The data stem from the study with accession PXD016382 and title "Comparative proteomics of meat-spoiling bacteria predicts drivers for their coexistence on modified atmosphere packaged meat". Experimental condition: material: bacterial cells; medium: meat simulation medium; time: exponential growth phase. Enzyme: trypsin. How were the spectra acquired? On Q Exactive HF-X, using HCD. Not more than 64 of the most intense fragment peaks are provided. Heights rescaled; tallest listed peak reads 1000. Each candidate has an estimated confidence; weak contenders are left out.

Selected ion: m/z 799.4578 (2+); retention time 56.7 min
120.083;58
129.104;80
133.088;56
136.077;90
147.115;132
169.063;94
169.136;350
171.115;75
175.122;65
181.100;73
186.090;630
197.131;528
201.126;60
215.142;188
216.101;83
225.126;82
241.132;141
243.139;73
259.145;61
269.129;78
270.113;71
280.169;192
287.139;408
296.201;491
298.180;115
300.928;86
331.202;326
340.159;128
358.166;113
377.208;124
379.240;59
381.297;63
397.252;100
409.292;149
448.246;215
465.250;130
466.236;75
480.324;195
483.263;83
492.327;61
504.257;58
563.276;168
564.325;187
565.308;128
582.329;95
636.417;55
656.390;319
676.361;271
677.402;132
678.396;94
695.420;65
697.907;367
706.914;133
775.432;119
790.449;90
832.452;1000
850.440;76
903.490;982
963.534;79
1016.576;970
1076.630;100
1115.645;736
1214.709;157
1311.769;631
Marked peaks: y1 at 147.115, y3 at 377.208, y4 at 448.246, y5 at 563.276, y6 at 676.361, y7 at 775.432, y8 at 832.452, y9 at 903.490, y10 at 1016.576, y11 at 1115.645, y12 at 1214.709, y13 at 1311.769, y13²⁺ at 656.390, y14²⁺ at 706.914, b2 at 186.090, b3 at 287.139, b5 at 483.263, b6 at 582.329, b7 at 695.420, y1-H2O at 129.104, y14-H2O²⁺ at 697.907, b2-NH3 at 169.063, b3-H2O at 269.129, b3-NH3 at 270.113, b5-H2O at 465.250, b5-NH3 at 466.236, b6-H2O at 564.325, b6-NH3 at 565.308, b7-H2O at 677.402, b7-NH3 at 678.396, a3 at 259.145, p-H2O²⁺ at 790.449, int. PV-CO at 169.136, int. PV at 197.131, int. NT at 216.101, int. TPV-H2O at 280.169, int. PVV at 296.201, int. TPV at 298.180, int. TPVV at 397.252, int. PVVLA at 480.324
Sequences that fit:
* ANTPVVLAGVLDATEK (firm, 99%)
Modifications: none
Chemical formula: C70H120N18O24
Mass error: +18.0 ppm
Share of listed intensity explained: 82%
Bond coverage: 13 of 15
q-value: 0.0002
Protein match: Catabolite control protein A (ccpA, A0A1D2KYW2)
Location: 138-153
Organism: Brochothrix thermosphacta